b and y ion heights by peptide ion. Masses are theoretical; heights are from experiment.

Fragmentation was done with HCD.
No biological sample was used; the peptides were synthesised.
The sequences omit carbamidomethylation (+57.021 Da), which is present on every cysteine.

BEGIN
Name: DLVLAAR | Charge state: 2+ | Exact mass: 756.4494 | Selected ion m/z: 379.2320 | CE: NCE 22
mz 175.119 intens 3 [y1]; mz 215.642 intens 1 [y4++]; mz 229.118 intens 65 [b2];
mz 246.156 intens 4 [y2]; mz 265.176 intens 8 [y5++]; mz 317.193 intens 29 [y3];
mz 321.719 intens 1 [y6++]; mz 328.187 intens 18 [b3]; mz 430.277 intens 100 [y4];
mz 441.271 intens 1 [b4]; mz 512.308 intens 1 [b5]; mz 529.346 intens 98 [y5]
END

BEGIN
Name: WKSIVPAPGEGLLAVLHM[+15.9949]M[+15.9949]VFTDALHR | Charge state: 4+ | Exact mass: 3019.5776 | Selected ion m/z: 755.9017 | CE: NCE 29
mz 175.119 intens 27 [y1]; mz 315.182 intens 15 [b2]; mz 356.213 intens 13 [b6++];
mz 391.732 intens 6 [b7++]; mz 402.214 intens 6 [b3]; mz 430.225 intens 15 [y7++];
mz 440.258 intens 6 [b8++]; mz 496.299 intens 14 [y4]; mz 515.298 intens 5 [b4];
mz 533.290 intens 17 [b10++]; mz 561.801 intens 10 [b11++]; mz 611.326 intens 18 [y5];
mz 614.366 intens 41 [b5]; mz 674.885 intens 8 [b13++]; mz 695.324 intens 17 [y11++];
mz 711.419 intens 6 [b6]; mz 712.374 intens 14 [y6]; mz 747.050 intens 100 [y20+++];
mz 751.866 intens 19 [y12++]; mz 782.456 intens 68 [b7]; mz 801.400 intens 30 [y13++];
mz 803.080 intens 23 [y22+++]; mz 804.094 intens 20 [b22+++]; mz 836.103 intens 11 [y23+++];
mz 836.919 intens 40 [y14++]; mz 859.442 intens 51 [y7]; mz 893.461 intens 42 [y15++];
mz 949.496 intens 9 [b26+++]; mz 950.003 intens 14 [y16++]; mz 958.510 intens 11 [y8];
mz 978.513 intens 26 [y17++]; mz 1043.035 intens 12 [y18++]; mz 1065.573 intens 15 [b10];
mz 1071.545 intens 13 [y19++]; mz 1120.072 intens 19 [y20++]; mz 1122.594 intens 11 [b11]
END

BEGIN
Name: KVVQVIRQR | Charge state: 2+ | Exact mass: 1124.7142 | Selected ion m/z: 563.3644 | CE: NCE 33
mz 175.119 intens 100 [y1]; mz 303.178 intens 38 [y2]; mz 449.783 intens 85 [y7++];
mz 499.317 intens 35 [y8++]; mz 554.366 intens 59 [b5]; mz 671.431 intens 42 [y5];
mz 799.490 intens 35 [y6]; mz 898.558 intens 39 [y7]; mz 951.610 intens 52 [b8]
END

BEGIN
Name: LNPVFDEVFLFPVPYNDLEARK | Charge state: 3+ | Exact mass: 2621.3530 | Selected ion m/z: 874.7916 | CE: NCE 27
mz 228.134 intens 68 [b2]; mz 325.187 intens 10 [b3]; mz 424.255 intens 16 [b4];
mz 553.285 intens 91 [y9++]; mz 571.324 intens 4 [b5]; mz 616.378 intens 7 [y5];
mz 651.346 intens 53 [y11++]; mz 724.880 intens 42 [y12++]; mz 781.422 intens 5 [y13++];
mz 845.448 intens 8 [y7]; mz 854.956 intens 27 [y14++]; mz 904.491 intens 9 [y15++];
mz 914.462 intens 7 [b8]; mz 969.012 intens 13 [y16++]; mz 1008.511 intens 6 [y8];
mz 1026.526 intens 25 [y17++]; mz 1061.530 intens 7 [b9]; mz 1100.060 intens 46 [y18++];
mz 1105.564 intens 100 [y9]; mz 1149.594 intens 7 [y19++]; mz 1174.614 intens 7 [b10];
mz 1198.120 intens 63 [y20++]; mz 1301.685 intens 84 [y11]; mz 1448.753 intens 21 [y12];
mz 1561.837 intens 5 [y13]; mz 1708.906 intens 5 [y14]
END

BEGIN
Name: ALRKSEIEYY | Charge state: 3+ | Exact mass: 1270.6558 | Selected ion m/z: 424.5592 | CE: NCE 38
mz 182.081 intens 100 [y1]; mz 185.128 intens 7 [b2]; mz 278.682 intens 4 [b5++];
mz 341.230 intens 18 [b3]; mz 343.203 intens 9 [b6++]; mz 345.145 intens 3 [y2];
mz 399.745 intens 7 [b7++]; mz 464.267 intens 4 [b8++]; mz 469.325 intens 9 [b4];
mz 556.357 intens 6 [b5]; mz 685.399 intens 53 [b6]; mz 798.483 intens 9 [b7];
mz 927.526 intens 18 [b8]
END

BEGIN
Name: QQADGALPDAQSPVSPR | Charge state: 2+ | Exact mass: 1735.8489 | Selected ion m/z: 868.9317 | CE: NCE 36
mz 175.119 intens 2 [y1]; mz 257.124 intens 9 [b2]; mz 272.172 intens 8 [y2];
mz 328.162 intens 3 [b3]; mz 359.204 intens 6 [y3]; mz 443.188 intens 3 [b4];
mz 458.272 intens 1 [y4]; mz 500.210 intens 2 [b5]; mz 527.270 intens 3 [y10++];
mz 555.325 intens 14 [y5]; mz 571.247 intens 3 [b6]; mz 583.812 intens 1 [y11++];
mz 642.357 intens 11 [y6]; mz 684.331 intens 1 [b7]; mz 770.416 intens 5 [y7];
mz 841.453 intens 44 [y8]; mz 956.480 intens 6 [y9]; mz 1053.532 intens 100 [y10];
mz 1166.616 intens 17 [y11]; mz 1237.654 intens 4 [y12]; mz 1294.675 intens 13 [y13];
mz 1409.702 intens 6 [y14]; mz 1480.739 intens 8 [y15]
END

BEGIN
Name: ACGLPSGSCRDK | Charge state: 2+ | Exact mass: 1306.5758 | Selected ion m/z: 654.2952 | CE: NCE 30
mz 147.113 intens 4 [y1]; mz 232.075 intens 9 [b2]; mz 289.096 intens 51 [b3];
mz 402.181 intens 9 [b4]; mz 453.709 intens 18 [y8++]; mz 510.251 intens 3 [y9++];
mz 538.761 intens 4 [y10++]; mz 618.777 intens 3 [y11++]; mz 722.325 intens 4 [y6];
mz 809.357 intens 3 [y7]; mz 906.410 intens 100 [y8]; mz 1076.515 intens 12 [y10]
END

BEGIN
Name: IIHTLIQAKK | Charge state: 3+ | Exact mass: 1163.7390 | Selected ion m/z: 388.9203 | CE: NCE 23
mz 147.113 intens 7 [y1]; mz 227.175 intens 13 [b2]; mz 237.655 intens 3 [y4++];
mz 275.208 intens 3 [y2]; mz 289.687 intens 3 [b5++]; mz 294.197 intens 3 [y5++];
mz 346.245 intens 13 [y3]; mz 364.234 intens 6 [b3]; mz 401.263 intens 10 [y7++];
mz 410.258 intens 1 [b7++]; mz 465.282 intens 7 [b4]; mz 469.793 intens 100 [y8++];
mz 474.303 intens 22 [y4]; mz 526.335 intens 30 [y9++]; mz 578.366 intens 16 [b5];
mz 587.388 intens 6 [y5]; mz 691.450 intens 4 [b6]; mz 700.472 intens 2 [y6];
mz 801.519 intens 5 [y7]
END

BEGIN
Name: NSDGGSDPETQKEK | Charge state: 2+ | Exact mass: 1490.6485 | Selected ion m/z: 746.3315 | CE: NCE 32
mz 147.113 intens 13 [y1]; mz 202.082 intens 27 [b2]; mz 276.155 intens 10 [y2];
mz 317.109 intens 15 [b3]; mz 374.131 intens 3 [b4]; mz 404.250 intens 13 [y3];
mz 430.230 intens 14 [y7++]; mz 431.152 intens 2 [b5]; mz 487.743 intens 2 [y8++];
mz 532.309 intens 7 [y4]; mz 588.281 intens 17 [y11++]; mz 633.211 intens 10 [b7];
mz 633.357 intens 18 [y5]; mz 645.794 intens 13 [y12++]; mz 689.310 intens 15 [y13++];
mz 762.399 intens 2 [y6]; mz 859.452 intens 100 [y7]; mz 974.479 intens 12 [y8];
mz 1061.511 intens 11 [y9]; mz 1118.532 intens 12 [y10]; mz 1175.554 intens 23 [y11];
mz 1290.581 intens 15 [y12]
END

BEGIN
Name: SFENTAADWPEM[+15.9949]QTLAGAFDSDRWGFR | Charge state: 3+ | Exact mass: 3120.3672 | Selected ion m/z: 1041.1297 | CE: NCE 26
mz 175.119 intens 11 [y1]; mz 235.108 intens 24 [b2]; mz 364.150 intens 7 [b3];
mz 462.228 intens 6 [y7++]; mz 579.241 intens 13 [b5]; mz 650.278 intens 12 [b6];
mz 657.305 intens 9 [y11++]; mz 692.823 intens 7 [y12++]; mz 836.342 intens 6 [b8];
mz 863.918 intens 8 [y15++]; mz 937.436 intens 5 [y16++]; mz 1001.957 intens 7 [y17++];
mz 1050.484 intens 100 [y18++]; mz 1143.523 intens 76 [y19++]; mz 1201.037 intens 43 [y20++];
mz 1236.556 intens 58 [y21++]; mz 1272.074 intens 41 [y22++]; mz 1322.598 intens 16 [y23++];
mz 1379.619 intens 14 [y24++]
END

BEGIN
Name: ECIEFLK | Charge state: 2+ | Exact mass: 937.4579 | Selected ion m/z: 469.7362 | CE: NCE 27
mz 147.113 intens 53 [y1]; mz 260.197 intens 40 [y2]; mz 290.081 intens 17 [b2];
mz 325.200 intens 6 [y5++]; mz 405.215 intens 15 [y6++]; mz 407.265 intens 64 [y3];
mz 536.308 intens 100 [y4]; mz 649.392 intens 94 [y5]; mz 679.276 intens 3 [b5];
mz 809.423 intens 10 [y6]
END

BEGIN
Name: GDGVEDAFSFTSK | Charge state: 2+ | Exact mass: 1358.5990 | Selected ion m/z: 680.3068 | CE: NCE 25
mz 147.113 intens 5 [y1]; mz 173.056 intens 6 [b2]; mz 230.077 intens 21 [b3];
mz 234.145 intens 8 [y2]; mz 329.146 intens 30 [b4]; mz 335.193 intens 14 [y3];
mz 458.188 intens 8 [b5]; mz 482.261 intens 10 [y4]; mz 516.238 intens 2 [y9++];
mz 565.772 intens 4 [y10++]; mz 569.293 intens 30 [y5]; mz 573.215 intens 4 [b6];
mz 594.283 intens 4 [y11++]; mz 644.252 intens 7 [b7]; mz 651.796 intens 2 [y12++];
mz 716.361 intens 34 [y6]; mz 787.398 intens 24 [y7]; mz 791.321 intens 4 [b8];
mz 902.425 intens 48 [y8]; mz 1031.468 intens 100 [y9]; mz 1130.536 intens 3 [y10];
mz 1187.558 intens 5 [y11]
END

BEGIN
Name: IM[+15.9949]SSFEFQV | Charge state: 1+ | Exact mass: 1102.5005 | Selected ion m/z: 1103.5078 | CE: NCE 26
mz 246.145 intens 22 [y2]; mz 261.127 intens 32 [b2]; mz 348.159 intens 18 [b3];
mz 393.213 intens 33 [y3]; mz 435.191 intens 26 [b4]; mz 582.259 intens 24 [b5];
mz 669.324 intens 20 [y5]; mz 711.302 intens 100 [b6]; mz 843.388 intens 18 [y7];
mz 858.370 intens 72 [b7]; mz 986.429 intens 81 [b8]
END